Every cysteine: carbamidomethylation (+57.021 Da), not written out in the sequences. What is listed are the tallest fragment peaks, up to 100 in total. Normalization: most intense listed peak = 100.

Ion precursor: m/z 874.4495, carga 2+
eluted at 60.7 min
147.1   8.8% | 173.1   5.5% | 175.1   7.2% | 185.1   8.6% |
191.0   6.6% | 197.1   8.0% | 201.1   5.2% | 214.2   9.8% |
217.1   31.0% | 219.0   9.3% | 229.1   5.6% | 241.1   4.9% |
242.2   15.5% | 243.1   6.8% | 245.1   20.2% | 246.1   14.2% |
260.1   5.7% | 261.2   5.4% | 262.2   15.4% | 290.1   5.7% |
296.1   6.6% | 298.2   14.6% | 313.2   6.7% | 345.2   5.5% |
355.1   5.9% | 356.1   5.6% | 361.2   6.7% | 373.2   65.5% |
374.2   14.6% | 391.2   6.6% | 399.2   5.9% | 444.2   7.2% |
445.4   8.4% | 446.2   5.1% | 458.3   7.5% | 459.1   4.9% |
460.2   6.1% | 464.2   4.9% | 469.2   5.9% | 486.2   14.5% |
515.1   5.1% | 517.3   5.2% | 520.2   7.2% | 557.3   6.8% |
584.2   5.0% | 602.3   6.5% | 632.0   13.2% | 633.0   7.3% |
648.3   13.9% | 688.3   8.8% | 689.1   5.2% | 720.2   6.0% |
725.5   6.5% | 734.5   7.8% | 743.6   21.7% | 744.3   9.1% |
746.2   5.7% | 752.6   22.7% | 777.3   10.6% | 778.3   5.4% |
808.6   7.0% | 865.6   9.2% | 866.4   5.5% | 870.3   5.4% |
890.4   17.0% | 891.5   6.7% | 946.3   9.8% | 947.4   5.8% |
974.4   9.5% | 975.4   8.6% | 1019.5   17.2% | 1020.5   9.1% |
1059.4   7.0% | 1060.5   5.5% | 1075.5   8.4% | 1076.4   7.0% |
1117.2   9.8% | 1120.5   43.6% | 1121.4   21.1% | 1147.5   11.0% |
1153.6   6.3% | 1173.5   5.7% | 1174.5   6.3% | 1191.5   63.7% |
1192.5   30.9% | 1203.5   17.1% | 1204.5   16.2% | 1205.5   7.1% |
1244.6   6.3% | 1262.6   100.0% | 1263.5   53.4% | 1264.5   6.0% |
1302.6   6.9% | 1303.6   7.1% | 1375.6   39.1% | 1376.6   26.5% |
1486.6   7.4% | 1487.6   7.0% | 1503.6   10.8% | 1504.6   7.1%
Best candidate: MLQIAATELEKEESR
Estimated confidence: 99%
Elemental formula: C73H126N20O27S
Calculated monoisotopic mass: 1746.8822 Da
Mass error: +1.3 ppm
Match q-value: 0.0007
From protein: Troponin I, fast skeletal muscle (TNNI2, P48788)
Position in protein: 22-36
Organism: Homo sapiens
Annotation: 175.1 y1; 217.1 a2; 245.1 b2; 262.2 y2; 345.2 a3; 355.1 b3-H2O; 373.2 b3; 374.2 b3 M+1; 391.2 y3; 458.3 a4; 469.2 b4-NH3; 486.2 b4; 520.2 y4; 557.3 b5; 632.0 y11(2+); 648.3 y5; 688.3 y12(2+); 752.6 y13(2+); 777.3 y6; 778.3 y6 M+1; 865.6 precursor-H2O(2+); 890.4 y7; 891.5 y7 M+1; 1019.5 y8; 1020.5 y8 M+1; 1120.5 y9; 1121.4 y9 M+1; 1173.5 y10-H2O; 1174.5 y10-NH3; 1191.5 y10; 1192.5 y10 M+1; 1244.6 y11-H2O; 1262.6 y11; 1263.5 y11 M+1; 1375.6 y12; 1376.6 y12 M+1; 1503.6 y13; 1504.6 y13 M+1

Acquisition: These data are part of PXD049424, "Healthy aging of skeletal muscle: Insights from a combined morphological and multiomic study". The origin of the sample is Homo sapiens. Experimental condition: material: skeletal muscle biopsy; clinical group: healthy (no neuromuscular disorder); extract: whole tissue protein lysate, tryptic digest. The peptides come from proteins digested with trypsin. How were the spectra acquired? On Orbitrap Fusion Lumos, using HCD. Fragment masses are of low resolution, good to about 0.5 m/z.